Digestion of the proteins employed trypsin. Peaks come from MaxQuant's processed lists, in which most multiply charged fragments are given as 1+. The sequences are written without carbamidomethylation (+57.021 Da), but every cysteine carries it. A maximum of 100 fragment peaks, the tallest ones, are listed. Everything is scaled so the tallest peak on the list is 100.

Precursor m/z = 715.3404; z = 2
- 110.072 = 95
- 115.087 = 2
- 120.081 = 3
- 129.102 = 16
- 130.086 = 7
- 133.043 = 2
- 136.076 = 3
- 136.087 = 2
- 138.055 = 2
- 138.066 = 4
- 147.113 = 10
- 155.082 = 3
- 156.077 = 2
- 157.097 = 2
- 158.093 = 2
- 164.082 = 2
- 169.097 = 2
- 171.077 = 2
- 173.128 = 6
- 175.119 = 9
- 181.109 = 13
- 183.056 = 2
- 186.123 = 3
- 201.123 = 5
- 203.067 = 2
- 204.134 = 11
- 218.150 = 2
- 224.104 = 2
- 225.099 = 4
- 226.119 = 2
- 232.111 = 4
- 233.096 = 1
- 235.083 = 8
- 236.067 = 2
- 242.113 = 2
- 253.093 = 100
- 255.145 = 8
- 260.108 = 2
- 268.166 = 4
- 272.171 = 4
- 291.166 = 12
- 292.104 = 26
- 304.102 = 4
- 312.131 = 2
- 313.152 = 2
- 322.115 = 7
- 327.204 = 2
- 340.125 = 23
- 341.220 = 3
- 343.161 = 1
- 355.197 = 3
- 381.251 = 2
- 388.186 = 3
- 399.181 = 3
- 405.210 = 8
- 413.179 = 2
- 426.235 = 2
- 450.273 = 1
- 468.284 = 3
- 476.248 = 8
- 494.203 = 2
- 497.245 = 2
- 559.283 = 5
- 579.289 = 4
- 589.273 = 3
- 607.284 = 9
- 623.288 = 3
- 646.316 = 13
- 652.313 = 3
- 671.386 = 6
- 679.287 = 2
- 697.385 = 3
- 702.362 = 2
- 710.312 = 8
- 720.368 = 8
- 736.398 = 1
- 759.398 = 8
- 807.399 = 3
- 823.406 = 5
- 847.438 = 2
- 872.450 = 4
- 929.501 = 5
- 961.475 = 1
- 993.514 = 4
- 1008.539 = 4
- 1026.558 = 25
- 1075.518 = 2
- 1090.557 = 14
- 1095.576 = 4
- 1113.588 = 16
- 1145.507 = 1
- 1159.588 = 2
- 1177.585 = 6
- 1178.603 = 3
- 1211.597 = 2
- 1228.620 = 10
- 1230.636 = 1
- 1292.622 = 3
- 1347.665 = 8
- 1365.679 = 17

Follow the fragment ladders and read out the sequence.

The precursor m/z of 715.3404 at charge 2+ translates to a neutral mass of 1428.666 Da.

Series: y; read from: C-terminus; start: water plus a proton (19.018):
y1 147.113: +128.095 = K
y2 204.134: +57.021 = G
y3 291.166: +87.032 = S
y4 405.210: +114.044 = N
y5 476.248: +71.038 = A
y6 623.288: +147.040 = M(+15.99)
y7 710.312: +87.024 = S
y8 823.406: +113.094 = L/I
y ion 1090.557: +267.151 = residues not identified by this step
y ion 1177.585: +87.028 = S
y ion 1292.622: +115.037 = D
Subtracting the last y ion from MH+: 137.05 = H

Beginning at a proton (1.007), read the b ions from the N-terminus:
b2 253.093: +252.086 = tentatively D + H, order unknown
b3 340.125: +87.032 = S
b5 494.203: +154.078 = tentatively G + P, order unknown
b6 607.284: +113.081 = L/I
b7 720.368: +113.084 = L/I
b8 807.399: +87.031 = S

What the steps support is HDS{154.078}LLSM(+15.99)ANSGK; they leave the rest open. Leu and Ile weigh the same, so both are written L.

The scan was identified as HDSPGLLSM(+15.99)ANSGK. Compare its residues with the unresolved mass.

PG accounts for the 154.078 gap (calc. 154.074).
Whole peptide: calculated 1428.667 Da, measured 1428.666.

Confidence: 0.99
Labelled peaks: {"110.072": "imm. H", "129.102": "y1-H2O+", "130.086": "y1-NH3+", "147.113": "y1+", "155.082": "internal-PG", "173.128": "internal-LS-CO", "186.123": "y2-H2O+", "201.123": "internal-LS", "203.067": "internal-DS", "204.134": "y2+", "224.104": "internal-SPG-H2O", "225.099": "a2+", "235.083": "b2-H2O+", "242.113": "internal-SPG", "253.093": "b2+", "268.166": "internal-PGL", "291.166": "y3+", "312.131": "a3+", "322.115": "b3-H2O+", "340.125": "b3+", "355.197": "internal-SPGL", "381.251": "internal-PGLL", "388.186": "y4-NH3+", "405.210": "y4+", "468.284": "internal-PGLLS", "476.248": "y5+", "494.203": "b5+", "559.283": "y6-CH4SO+", "579.289": "a6+", "589.273": "b6-H2O+", "607.284": "b6+", "623.288": "y6+", "646.316": "y7-CH4SO+", "702.362": "b7-H2O+", "710.312": "y7+", "720.368": "b7+", "759.398": "y8-CH4SO+", "807.399": "b8+", "823.406": "y8+", "929.501": "y10-CH4SO+", "961.475": "b10-CH4SO+", "1026.558": "y11-CH4SO+", "1075.518": "b11-CH4SO+", "1090.557": "y11+", "1113.588": "y12-CH4SO+", "1159.588": "y12-H2O+", "1177.585": "y12+", "1228.620": "y13-CH4SO+", "1292.622": "y13+"}